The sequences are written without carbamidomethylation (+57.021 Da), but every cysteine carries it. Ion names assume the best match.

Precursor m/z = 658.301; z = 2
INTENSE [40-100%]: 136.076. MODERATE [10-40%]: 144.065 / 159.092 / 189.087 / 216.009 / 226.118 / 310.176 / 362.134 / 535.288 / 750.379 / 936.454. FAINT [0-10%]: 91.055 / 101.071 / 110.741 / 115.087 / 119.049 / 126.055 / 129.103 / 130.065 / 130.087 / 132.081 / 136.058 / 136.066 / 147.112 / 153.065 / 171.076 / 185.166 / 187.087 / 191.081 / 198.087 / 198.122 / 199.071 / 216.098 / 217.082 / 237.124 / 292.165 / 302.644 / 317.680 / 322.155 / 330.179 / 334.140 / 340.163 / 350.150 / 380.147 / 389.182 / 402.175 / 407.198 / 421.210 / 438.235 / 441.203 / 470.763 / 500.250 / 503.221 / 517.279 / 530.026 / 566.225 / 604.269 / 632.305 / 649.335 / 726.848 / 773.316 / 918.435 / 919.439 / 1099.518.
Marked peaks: 147.112 is y1 +K, 310.176 is y2 +Y, 438.235 is y3 +Q, 535.288 is y4 +P, 649.335 is y5 +N, 750.379 is y6 +T, 936.454 is y7 +W, 1099.518 is y8 +Y, 217.082 is b2 +DT, 380.147 is b3 +Y, 566.225 is b4 +W, 129.103 is y1-18, 130.087 is y1-17, 292.165 is y2-18, 421.210 is y3-17, 517.279 is y4-18, 632.305 is y5-17, 919.439 is y7-17, 199.071 is b2-18, 362.134 is b3-18, 189.087 is a2, 198.087 is int. TN-18, 198.122 is int. PQ-28, 216.098 is int. TN, 226.118 is int. PQ, 322.155 is int. YW-28, 340.163 is int. NPQ, 350.150 is int. YW, 389.182 is int. PQY, 402.175 is int. WTN, 101.071 is immonium Q, 136.076 is immonium Y, 159.092 is immonium W
Rank 1: DTYWTNPQYK (very high, 99%)
Formula: C61H82N14O19 | Monoisotopic mass: 1314.5881 Da | Bond coverage: 8 of 9 | Source protein: Calpain (EmuJ_000719700, A0A068YBR8) | Observed mass: 1314.587 Da

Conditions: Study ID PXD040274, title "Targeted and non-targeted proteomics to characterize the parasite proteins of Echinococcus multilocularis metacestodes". Sample origin: Echinococcus multilocularis. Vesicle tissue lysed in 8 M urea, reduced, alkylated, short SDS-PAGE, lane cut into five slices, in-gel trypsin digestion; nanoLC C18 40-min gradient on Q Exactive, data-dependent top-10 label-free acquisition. Recorded for this sample: material: metacestode vesicle tissue; method: nanoLC C18, Q Exactive, data-dependent label-free. For digestion, trypsin was used. MS2 fragmentation method: HCD.